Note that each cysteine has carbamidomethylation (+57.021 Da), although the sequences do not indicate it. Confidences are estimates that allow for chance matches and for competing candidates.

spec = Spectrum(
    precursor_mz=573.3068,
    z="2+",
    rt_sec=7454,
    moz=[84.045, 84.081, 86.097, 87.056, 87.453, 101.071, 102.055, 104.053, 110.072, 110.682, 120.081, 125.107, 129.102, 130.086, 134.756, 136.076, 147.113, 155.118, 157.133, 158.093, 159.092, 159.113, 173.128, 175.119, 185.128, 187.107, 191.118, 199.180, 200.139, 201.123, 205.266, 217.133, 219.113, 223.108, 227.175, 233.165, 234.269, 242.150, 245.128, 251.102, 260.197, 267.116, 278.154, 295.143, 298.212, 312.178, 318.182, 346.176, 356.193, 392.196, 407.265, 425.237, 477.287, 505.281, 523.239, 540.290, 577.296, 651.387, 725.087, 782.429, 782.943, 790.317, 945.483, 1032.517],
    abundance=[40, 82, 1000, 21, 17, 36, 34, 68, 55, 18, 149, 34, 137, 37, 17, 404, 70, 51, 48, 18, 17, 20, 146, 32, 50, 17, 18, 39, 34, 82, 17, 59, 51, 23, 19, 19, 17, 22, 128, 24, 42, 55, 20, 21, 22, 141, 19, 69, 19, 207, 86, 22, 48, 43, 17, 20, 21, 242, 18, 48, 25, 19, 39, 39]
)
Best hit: LSYMPFFIK [near certain]
Mods: none
Molecular formula: C58H84N10O12S
Share of listed intensity explained: 73%
Bonds covered: 7 of 8
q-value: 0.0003
From protein: Dihydrolipoamide acetyltransferase component of pyruvate dehydrogenase complex (dbt, A0A8C4DXP5)
Taxon: Dicentrarchus labrax
Residues the ladder does not order: P5-F6
Matched peaks: 147.113 [y1], 260.197 [y2], 407.265 [y3], 651.387 [y5], 782.429 [y6], 945.483 [y7], 1032.517 [y8], 201.123 [b2], 129.102 [y1-H2O], 130.086 [y1-NH3], 346.176 [b3-H2O], 173.128 [a2], 217.133 [PF-CO internal], 223.108 [SY-CO internal], 245.128 [PF internal], 251.102 [SY internal], 295.143 [FF internal], 392.196 [PFF internal], 505.281 [PFFI internal], 523.239 [MPFF internal], 84.081 [K-NH3 immonium], 86.097 [L/I immonium], 104.053 [M immonium], 120.081 [F immonium], 136.076 [Y immonium]

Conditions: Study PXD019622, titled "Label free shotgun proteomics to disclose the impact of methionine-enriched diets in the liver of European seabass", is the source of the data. The sample was sourced from Dicentrarchus labrax. The sample: material: liver; time: 85 days of feeding. The digest was prepared with trypsin. Spectra from Q Exactive.